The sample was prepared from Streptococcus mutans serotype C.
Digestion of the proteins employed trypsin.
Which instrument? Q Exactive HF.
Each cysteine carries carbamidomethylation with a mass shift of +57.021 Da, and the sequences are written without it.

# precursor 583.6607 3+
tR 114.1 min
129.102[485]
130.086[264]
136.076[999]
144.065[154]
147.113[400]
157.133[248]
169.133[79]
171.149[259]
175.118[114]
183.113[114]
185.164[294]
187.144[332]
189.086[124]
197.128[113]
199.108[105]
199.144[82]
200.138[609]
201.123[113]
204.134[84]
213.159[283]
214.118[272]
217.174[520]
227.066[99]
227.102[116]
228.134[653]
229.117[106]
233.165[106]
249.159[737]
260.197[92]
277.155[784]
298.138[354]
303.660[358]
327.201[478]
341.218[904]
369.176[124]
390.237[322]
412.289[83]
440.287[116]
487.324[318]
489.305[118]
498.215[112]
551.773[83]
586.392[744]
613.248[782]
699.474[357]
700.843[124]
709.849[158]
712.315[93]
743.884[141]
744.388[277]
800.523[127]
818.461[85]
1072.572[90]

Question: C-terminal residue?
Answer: It is lysine (K).

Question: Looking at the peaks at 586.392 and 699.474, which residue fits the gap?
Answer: The observed gap, 113.082, agrees with the residue mass of leucine or isoleucine (L/I), 113.084.

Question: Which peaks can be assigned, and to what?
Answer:
mz,ion
147.113,y1
260.197,y2
187.144,y3^2
487.324,y4
586.392,y5
699.474,y6
800.523,y7
277.155,b2
390.237,b3
489.305,b4
129.102,y1-18
130.086,y1-17
249.159,a2
327.201,int(IVN)
341.218,int(NLL)
440.287,int(IVNL)
136.076,immonium Y

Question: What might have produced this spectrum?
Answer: IYLVEDDTTIVNLLK (secure, 99%)

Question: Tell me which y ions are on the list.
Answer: y1, y2, y3, y4, y5, y6 and y7.

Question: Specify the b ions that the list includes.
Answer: b2, b3 and b4.

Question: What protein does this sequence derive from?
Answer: Response regulator transcription factor (IGS65_003190, A0AAX1K479), residues 7 to 21 (shared; other genes: 1).